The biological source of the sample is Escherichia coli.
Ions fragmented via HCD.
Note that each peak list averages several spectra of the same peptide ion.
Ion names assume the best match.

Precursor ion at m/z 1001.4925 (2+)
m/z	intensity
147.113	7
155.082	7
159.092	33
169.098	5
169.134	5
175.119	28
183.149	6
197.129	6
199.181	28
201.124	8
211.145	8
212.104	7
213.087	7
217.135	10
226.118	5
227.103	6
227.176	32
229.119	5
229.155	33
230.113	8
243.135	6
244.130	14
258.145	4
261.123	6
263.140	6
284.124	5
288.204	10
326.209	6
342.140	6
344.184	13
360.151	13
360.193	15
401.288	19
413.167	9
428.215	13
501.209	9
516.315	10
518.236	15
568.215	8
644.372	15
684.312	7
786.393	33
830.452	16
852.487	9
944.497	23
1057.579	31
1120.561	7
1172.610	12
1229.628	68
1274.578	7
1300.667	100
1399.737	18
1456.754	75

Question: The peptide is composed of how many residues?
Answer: 18 amino acid residues.

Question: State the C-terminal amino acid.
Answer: Arginine [R].

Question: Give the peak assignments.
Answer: 175.119 [y1]; 288.204 [y2]; 401.288 [y3]; 516.315 [y4]; 644.372 [y5]; 830.452 [y6]; 944.497 [y7]; 1057.579 [y8]; 1172.610 [y9]; 1229.628 [y10]; 1300.667 [y11]; 1399.737 [y12]; 1456.754 [y13]; 360.151 [b4]; 342.140 [b4-18]; 684.312 [b7-18]; 199.181 [LL-28 internal]; 201.124 [DL-28 internal]; 227.176 [LL internal]; 229.119 [DL internal]; 159.092 [Imm-W]

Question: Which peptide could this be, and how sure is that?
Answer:
* TSNGWGVAGDLNWQDLLR, very high, 99%

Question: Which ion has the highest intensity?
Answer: m/z 1300.667 = y11; the last 11 residues (AGDLNWQDLLR), charge 1+.

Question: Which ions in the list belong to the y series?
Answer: y1, y2, y3, y4, y5, y6, y7, y8, y9, y10, y11, y12 and y13.